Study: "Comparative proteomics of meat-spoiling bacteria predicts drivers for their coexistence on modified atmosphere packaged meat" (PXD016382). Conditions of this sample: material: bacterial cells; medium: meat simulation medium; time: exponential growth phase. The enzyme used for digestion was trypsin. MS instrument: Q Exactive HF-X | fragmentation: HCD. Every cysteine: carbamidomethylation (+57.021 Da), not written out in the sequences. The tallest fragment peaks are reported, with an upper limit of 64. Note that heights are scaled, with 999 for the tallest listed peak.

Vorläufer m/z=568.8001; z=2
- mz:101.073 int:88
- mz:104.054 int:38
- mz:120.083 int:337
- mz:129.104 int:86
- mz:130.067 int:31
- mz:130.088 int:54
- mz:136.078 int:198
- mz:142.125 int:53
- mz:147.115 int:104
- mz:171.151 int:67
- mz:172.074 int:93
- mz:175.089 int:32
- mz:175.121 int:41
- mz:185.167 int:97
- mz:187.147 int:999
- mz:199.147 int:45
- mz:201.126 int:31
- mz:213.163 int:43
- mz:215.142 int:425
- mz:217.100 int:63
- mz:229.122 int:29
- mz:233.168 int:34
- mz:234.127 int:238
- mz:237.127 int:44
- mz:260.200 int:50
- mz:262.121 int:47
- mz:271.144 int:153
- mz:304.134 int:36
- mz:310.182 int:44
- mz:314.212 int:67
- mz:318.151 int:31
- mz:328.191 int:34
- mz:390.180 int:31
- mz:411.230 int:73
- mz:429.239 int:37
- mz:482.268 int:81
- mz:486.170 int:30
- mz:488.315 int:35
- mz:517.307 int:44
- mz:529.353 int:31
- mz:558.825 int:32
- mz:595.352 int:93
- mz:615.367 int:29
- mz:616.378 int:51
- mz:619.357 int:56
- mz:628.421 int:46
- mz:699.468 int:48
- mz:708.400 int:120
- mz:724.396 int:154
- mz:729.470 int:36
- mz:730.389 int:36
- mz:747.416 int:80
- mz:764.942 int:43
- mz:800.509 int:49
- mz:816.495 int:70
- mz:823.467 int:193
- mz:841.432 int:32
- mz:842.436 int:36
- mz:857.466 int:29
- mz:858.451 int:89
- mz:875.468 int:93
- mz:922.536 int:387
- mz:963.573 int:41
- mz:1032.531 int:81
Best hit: NFQQMDILK (very strong, 99%)
Molecular formula: C50H81N13O15S; Matched intensity: 26%; Cleavages seen: 6 of 8; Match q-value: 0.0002; Taxon: Carnobacterium maltaromaticum; Neutral mass: 1135.586 Da
Peak labels: immonium F at 120.08, a2 at 234.13, y1 at 147.12, y7 at 875.47, y7-NH3 at 858.45, immonium Q at 101.07, y1-H2O at 129.10, y6 at 747.42, y5 at 619.36, y1-NH3 at 130.09, y2 at 260.20, b2 at 262.12, y5 2+ at 310.18, immonium M at 104.05, y7-H2O 2+ at 429.24, y6-NH3 at 730.39, y4 at 488.32, b3 at 390.18, y7-H2O at 857.47
Probable co-eluting peptide: TIVVEIATYK (2+), giving b2 at 215.14, b3 at 314.21, y3 at 411.23, y4 at 482.27, y5 at 595.35, y6 at 724.40, y7 at 823.47, y8 at 922.54